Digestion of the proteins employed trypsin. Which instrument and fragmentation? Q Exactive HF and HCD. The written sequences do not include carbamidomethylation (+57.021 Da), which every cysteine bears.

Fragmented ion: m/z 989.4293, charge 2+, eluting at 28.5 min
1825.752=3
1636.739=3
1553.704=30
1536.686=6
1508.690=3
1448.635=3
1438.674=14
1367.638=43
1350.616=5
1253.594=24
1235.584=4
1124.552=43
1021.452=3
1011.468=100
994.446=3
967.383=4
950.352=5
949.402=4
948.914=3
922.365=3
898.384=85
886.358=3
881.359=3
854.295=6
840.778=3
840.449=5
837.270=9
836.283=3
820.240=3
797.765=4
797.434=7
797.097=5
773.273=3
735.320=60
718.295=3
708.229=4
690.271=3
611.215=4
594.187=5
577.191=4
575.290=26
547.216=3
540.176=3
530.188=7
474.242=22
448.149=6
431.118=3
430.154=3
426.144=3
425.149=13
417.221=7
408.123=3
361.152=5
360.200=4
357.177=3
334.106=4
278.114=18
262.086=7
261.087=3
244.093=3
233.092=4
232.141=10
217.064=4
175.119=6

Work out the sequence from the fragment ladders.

Given a precursor m/z of 989.4293 and a charge of 2+, the neutral mass equals 1976.844 Da.

y series, C-terminal residue first, counted from water plus a proton (19.018):
y1 175.119: +156.101 = R
y2 232.141: +57.022 = G
y3 360.200: +128.059 = Q
y4 417.221: +57.021 = G
y5 474.242: +57.021 = G
y6 575.290: +101.048 = T
y7 735.320: +160.030 = C(+57.02)
y8 898.384: +163.064 = Y
y9 1011.468: +113.084 = L/I
y10 1124.552: +113.084 = L/I
y11 1253.594: +129.042 = E
y12 1367.638: +114.044 = N
y13 1438.674: +71.036 = A
y14 1553.704: +115.030 = a gap consistent with D
MH+ exceeds the last y ion by 424.15, corresponding to a gap of unknown composition

b-ion ladder, read starting at the N-terminus, from a single proton (1.007):
b2 278.114: +277.107 = a gap, perhaps N + Y
b3 425.149: +147.035 = M(+15.99)
b4 540.176: +115.027 = a gap consistent with D
b5 611.215: +71.039 = A
b7 854.295: +243.080 = a gap, perhaps D + Q, or E + N
b8 967.383: +113.088 = L/I

Reading, N- to C-terminus: <277.107>M(+15.99)<115.027>ANELLYCTGGQGR (unresolved stretches are given as masses). Leu and Ile weigh the same, so both are written L.

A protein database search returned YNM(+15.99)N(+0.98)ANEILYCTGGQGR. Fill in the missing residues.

The gap of 277.107 is YN, calculated 277.106.
The gap of 115.027 is N(+0.98), calculated 115.027.
Calculated mass 1976.836 Da; observed 1976.844 Da.

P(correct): 0.99
Ion assignments:
* 175.12 = y1
* 232.14 = y2
* 244.09 = NE internal
* 261.09 = b2-NH3
* 262.09 = NM(+15.99) internal
* 278.11 = b2
* 334.11 = M(+15.99)N(+0.98)A internal
* 357.18 = NEI internal
* 360.20 = y3
* 361.15 = b3-CH4SO
* 408.12 = b3-NH3
* 417.22 = y4
* 425.15 = b3
* 430.15 = N(+0.98)ANE internal
* 448.15 = NM(+15.99)N(+0.98)A internal
* 474.24 = y5
* 540.18 = b4
* 547.22 = b5-CH4SO
* 575.29 = y6
* 594.19 = b5-NH3
* 611.22 = b5
* 708.23 = b6-NH3
* 718.30 = y7-NH3
* 735.32 = y7
* 836.28 = b7-H2O
* 837.27 = b7-NH3
* 854.30 = b7
* 881.36 = y8-NH3
* 898.38 = y8
* 950.35 = b8-NH3
* 967.38 = b8
* 994.45 = y9-NH3
* 1011.47 = y9
* 1124.55 = y10
* 1235.58 = y11-H2O
* 1253.59 = y11
* 1350.62 = y12-NH3
* 1367.64 = y12
* 1438.67 = y13
* 1536.69 = y14-NH3
* 1553.70 = y14
* 1636.74 = y15-CH4SO